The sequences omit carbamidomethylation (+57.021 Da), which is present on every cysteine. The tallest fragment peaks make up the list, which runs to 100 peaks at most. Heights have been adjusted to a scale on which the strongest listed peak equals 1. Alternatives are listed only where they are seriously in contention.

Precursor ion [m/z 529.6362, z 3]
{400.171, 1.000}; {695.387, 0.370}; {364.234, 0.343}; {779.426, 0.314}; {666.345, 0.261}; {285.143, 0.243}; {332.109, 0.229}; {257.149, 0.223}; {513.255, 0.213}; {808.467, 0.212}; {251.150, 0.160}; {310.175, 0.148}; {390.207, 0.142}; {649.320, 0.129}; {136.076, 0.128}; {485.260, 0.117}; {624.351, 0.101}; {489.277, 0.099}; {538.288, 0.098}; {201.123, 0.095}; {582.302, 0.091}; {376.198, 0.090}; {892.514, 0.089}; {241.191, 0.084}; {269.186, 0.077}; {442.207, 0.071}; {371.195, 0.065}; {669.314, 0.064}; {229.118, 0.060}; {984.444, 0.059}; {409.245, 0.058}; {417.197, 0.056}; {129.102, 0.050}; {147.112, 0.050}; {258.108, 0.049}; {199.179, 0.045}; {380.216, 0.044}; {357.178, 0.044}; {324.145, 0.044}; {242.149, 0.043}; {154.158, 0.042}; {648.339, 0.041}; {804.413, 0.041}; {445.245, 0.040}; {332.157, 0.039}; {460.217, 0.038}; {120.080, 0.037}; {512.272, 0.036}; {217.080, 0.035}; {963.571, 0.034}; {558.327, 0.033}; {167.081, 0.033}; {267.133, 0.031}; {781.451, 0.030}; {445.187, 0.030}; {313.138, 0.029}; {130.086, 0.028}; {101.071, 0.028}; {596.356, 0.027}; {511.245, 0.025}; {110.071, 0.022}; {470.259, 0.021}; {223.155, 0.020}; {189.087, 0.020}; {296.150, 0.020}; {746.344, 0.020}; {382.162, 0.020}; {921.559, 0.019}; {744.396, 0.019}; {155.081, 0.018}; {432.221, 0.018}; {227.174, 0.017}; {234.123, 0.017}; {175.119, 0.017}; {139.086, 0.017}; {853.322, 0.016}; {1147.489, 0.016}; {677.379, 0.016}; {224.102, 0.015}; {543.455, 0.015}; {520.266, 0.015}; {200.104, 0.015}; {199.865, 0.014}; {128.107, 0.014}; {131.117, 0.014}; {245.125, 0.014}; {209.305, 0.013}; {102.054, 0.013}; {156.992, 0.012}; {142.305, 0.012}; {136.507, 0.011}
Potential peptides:
1. LHLPYALLQEVYK [0.99]
Elemental formula: C77H119N17O19; Monoisotopic mass: 1585.8868 Da; Precursor mass error: -0.0 ppm; Intensity explained: 41%; Bonds covered: 10 of 12; Precursor neutral mass: 1585.887 Da
Fragment matches:
- b6, 695.387
- b3, 364.234
- y6, 779.426
- y5, 666.345
- b7, 808.467
- b2, 251.150
- y2, 310.175
- y5-NH3, 649.320
- Y immonium, 136.076
- b5, 624.351
- y4, 538.288
- y7, 892.514
- y3, 409.245
- y1-H2O, 129.102
- y1, 147.112
- internal QEV, 357.178
- y5-H2O, 648.339
- internal LPYA, 445.245
- internal PYALL, 558.327
- y1-NH3, 130.086
- Q immonium, 101.071
- a5, 596.356
- H immonium, 110.071
- internal LQEV, 470.259
- a2, 223.155
- b8, 921.559
- b6-H2O, 677.379
- E immonium, 102.054

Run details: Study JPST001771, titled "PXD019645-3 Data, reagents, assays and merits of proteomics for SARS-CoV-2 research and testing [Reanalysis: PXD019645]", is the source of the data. Experimental condition: material: cells. Proteolysis was carried out with trypsin. Acquisition was done on Orbitrap Fusion Lumos.